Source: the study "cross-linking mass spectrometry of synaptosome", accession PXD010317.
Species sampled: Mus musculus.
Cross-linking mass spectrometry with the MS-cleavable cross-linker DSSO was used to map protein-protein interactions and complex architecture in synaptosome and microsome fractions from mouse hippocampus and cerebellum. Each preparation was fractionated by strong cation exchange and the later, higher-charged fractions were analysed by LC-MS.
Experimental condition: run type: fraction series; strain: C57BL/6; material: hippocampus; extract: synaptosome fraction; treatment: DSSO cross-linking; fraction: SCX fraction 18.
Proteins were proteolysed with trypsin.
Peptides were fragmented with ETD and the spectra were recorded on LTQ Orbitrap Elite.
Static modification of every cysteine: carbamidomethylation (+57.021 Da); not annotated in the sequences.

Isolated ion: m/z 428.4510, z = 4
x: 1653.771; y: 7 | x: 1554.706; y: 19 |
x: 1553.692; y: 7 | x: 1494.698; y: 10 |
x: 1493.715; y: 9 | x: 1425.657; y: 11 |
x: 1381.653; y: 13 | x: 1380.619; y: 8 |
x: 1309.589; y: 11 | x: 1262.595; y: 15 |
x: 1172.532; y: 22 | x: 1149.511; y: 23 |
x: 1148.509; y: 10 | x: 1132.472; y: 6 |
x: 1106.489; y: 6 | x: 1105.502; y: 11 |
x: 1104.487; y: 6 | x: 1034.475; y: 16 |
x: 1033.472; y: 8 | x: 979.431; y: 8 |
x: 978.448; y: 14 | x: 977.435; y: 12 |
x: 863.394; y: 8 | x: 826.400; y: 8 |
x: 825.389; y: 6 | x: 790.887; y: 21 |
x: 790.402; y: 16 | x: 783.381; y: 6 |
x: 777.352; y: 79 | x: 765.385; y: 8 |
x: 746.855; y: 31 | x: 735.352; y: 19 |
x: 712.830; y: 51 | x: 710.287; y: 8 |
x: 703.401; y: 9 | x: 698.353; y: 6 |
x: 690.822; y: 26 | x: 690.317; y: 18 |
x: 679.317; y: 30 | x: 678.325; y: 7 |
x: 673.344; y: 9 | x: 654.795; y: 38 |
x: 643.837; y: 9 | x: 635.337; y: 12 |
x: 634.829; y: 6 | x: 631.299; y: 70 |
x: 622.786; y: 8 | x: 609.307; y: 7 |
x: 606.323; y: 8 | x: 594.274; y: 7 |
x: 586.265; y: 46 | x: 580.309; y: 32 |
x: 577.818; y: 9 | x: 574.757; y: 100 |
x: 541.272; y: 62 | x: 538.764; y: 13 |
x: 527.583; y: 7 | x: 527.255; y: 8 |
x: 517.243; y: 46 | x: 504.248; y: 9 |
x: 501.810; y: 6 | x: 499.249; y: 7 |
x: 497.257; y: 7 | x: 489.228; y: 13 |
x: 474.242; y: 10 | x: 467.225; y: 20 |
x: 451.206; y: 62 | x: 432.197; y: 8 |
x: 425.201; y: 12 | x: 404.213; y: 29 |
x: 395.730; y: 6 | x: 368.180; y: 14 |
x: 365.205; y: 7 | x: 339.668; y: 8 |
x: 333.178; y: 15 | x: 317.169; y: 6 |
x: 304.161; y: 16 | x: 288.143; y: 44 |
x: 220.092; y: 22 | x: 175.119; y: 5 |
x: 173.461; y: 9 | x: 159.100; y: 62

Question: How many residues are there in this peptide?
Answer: 15 residues.

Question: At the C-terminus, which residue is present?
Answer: Arginine, R.

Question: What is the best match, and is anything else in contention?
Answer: DSLAHHGNSPDLYER
Est. probability: 99%
Could also be: -

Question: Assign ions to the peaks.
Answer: z1 at 159.100; y1 at 175.119; c2 at 220.092; z2 at 288.143; y2 at 304.161; c3 at 333.178; c6²⁺ at 339.668; c7²⁺ at 368.180; c4 at 404.213; c8²⁺ at 425.201; z3 at 451.206; y3 at 467.225; z8²⁺ at 489.228; c10²⁺ at 517.243; z14³⁺ at 527.255; c5 at 541.272; c11²⁺ at 574.757; y4 at 580.309; z10²⁺ at 586.265; c12²⁺ at 631.299; z11²⁺ at 654.795; c6 at 678.325; z5 at 679.317; z12²⁺ at 690.317; z12²⁺+i at 690.822; c13²⁺ at 712.830; c7 at 735.352; z13²⁺ at 746.855; c14²⁺ at 777.352; z7 at 863.394; z8 at 977.435; z8+H at 978.448; c10 at 1033.472; c11 at 1148.509; z10+H at 1172.532; z11+H at 1309.589; z12+H at 1380.619; z13+H at 1493.715; c14 at 1553.692

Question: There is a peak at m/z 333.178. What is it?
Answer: The peak at m/z 333.178 belongs to c3, i.e. the first 3 residues (DSL), charge 1+.

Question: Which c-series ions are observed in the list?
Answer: c2, c3, c4, c5, c6, c7, c8, c10, c11, c12, c13 and c14.

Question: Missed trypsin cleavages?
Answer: No site was missed.

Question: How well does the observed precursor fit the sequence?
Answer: theoretical_mz=428.4512; error=-0.5 ppm.